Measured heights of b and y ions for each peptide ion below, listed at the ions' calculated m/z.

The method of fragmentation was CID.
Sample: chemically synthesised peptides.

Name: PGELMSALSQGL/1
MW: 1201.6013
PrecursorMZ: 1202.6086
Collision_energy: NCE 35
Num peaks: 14
397.2082 26 b4
528.2487 23 b5
588.3351 2 y6
615.2807 12 b6
675.3672 16 y7
686.3178 44 b7
799.4019 100 b8
806.4077 8 y8
886.4339 21 b9
919.4918 5 y9
1014.4924 62 b10
1048.5343 3 y10
1071.5139 31 b11
1105.5558 3 y11

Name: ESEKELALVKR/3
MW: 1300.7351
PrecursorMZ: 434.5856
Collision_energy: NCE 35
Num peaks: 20
175.1190 8 y1
201.6448 8 y3(2+)
258.1868 31 y4(2+)
293.7054 19 y5(2+)
303.2139 31 y2
346.1245 8 b3
350.2474 54 y6(2+)
358.6767 19 b6(2+)
394.1953 8 b7(2+)
402.2823 100 y3
414.7687 35 y7(2+)
478.8162 35 y8(2+)
500.2715 8 b9(2+)
515.3664 46 y4
543.3375 35 y9(2+)
564.3190 8 b10(2+)
586.4035 54 y5
603.2620 8 b5
699.4875 15 y6
787.3832 4 b7

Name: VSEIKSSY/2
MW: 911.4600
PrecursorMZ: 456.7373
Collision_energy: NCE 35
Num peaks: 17
182.0812 89 y1
187.1077 33 b2
269.1132 3 y2
299.1658 3 y5(2+)
316.1503 7 b3
356.1452 4 y3
363.6871 4 y6(2+)
366.2003 19 b7(2+)
407.2031 10 y7(2+)
429.2344 16 b4
484.2402 23 y4
557.3293 1 b5
597.3243 40 y5
644.3614 16 b6
726.3668 100 y6
731.3934 21 b7
813.3989 37 y7

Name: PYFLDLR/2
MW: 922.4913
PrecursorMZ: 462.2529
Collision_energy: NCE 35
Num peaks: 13
175.1190 3 y1
258.6606 2 y4(2+)
261.1234 23 b2
288.2030 100 y2
332.1949 1 y5(2+)
403.2299 10 y3
408.1918 11 b3
413.7265 2 y6(2+)
516.3140 14 y4
521.2758 4 b4
636.3028 83 b5
663.3824 77 y5
826.4457 11 y6

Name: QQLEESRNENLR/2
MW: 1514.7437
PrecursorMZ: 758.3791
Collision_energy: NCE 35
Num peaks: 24
257.1244 4 b2
288.2030 12 y2
370.2085 4 b3
402.2459 100 y3
436.2170 8 b7(2+)
444.7359 71 y7(2+)
499.2511 8 b4
509.2572 79 y8(2+)
531.2885 21 y4
573.7785 8 y9(2+)
628.2937 25 b5
630.3206 25 y10(2+)
645.3315 75 y5
671.3233 21 b11(2+)
694.3499 38 y11(2+)
715.3257 21 b6
871.4268 75 b7
888.4646 75 y7
985.4697 17 b8
1017.5072 21 y8
1114.5123 79 b9
1228.5553 8 b10
1259.6339 4 y10
1341.6393 58 b11

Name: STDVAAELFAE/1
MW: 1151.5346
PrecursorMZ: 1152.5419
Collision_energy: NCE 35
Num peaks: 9
545.2566 3 b6
608.2926 4 y5
674.2991 12 b7
679.3297 4 y6
750.3668 3 y7
787.3832 39 b8
849.4352 2 y8
934.4517 89 b9
1005.4888 100 b10

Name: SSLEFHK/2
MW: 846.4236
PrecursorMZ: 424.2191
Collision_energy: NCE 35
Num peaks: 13
147.1128 26 y1
175.0713 25 b2
284.1717 7 y2
288.1554 4 b3
337.1870 80 y5(2+)
380.7030 53 y6(2+)
417.1980 5 b4
431.2401 25 y3
560.2827 76 y4
564.2664 2 b5
673.3668 100 y5
701.3253 27 b6
760.3988 8 y6